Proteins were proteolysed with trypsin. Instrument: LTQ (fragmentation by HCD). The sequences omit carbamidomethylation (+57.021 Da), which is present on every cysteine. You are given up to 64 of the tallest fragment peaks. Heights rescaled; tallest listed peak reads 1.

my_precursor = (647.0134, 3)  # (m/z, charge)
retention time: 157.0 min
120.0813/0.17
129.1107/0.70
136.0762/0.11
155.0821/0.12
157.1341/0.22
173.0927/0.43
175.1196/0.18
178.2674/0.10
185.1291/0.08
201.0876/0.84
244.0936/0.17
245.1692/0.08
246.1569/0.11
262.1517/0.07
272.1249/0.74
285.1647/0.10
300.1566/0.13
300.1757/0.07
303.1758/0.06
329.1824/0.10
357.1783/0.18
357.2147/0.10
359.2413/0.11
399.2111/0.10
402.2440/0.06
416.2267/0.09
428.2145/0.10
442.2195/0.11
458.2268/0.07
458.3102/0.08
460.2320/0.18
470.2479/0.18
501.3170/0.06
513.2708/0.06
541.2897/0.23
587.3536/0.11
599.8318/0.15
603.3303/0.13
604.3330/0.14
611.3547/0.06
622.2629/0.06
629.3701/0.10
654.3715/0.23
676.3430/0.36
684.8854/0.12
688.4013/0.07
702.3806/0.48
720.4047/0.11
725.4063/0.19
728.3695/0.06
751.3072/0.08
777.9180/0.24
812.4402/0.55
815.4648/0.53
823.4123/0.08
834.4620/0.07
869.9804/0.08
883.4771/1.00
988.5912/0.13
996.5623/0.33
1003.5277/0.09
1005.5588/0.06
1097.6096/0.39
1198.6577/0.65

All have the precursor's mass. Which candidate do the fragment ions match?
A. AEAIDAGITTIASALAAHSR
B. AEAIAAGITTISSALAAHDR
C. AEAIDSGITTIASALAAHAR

Option A. Totals of matched b and y ions: 20 for A, 6 for B and 8 for C.

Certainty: 99%
Peak assignments: 157.1341 internal AI-28, 173.0927 a2, 175.1196 y1, 185.1291 internal AI, 201.0876 b2, 244.0936 internal DAG, 262.1517 y2, 272.1249 b3, 300.1566 internal AID, 357.1783 internal IDAG, 399.2111 y3, 470.2479 y4, 541.2897 y5, 599.8318 y12(2+), 654.3715 y6, 684.8854 y14(2+), 720.4047 y15(2+), 725.4063 y7, 777.9180 y16(2+), 812.4402 y8, 834.4620 y17(2+), 869.9804 y18(2+), 883.4771 y9, 996.5623 y10, 1097.6096 y11, 1198.6577 y12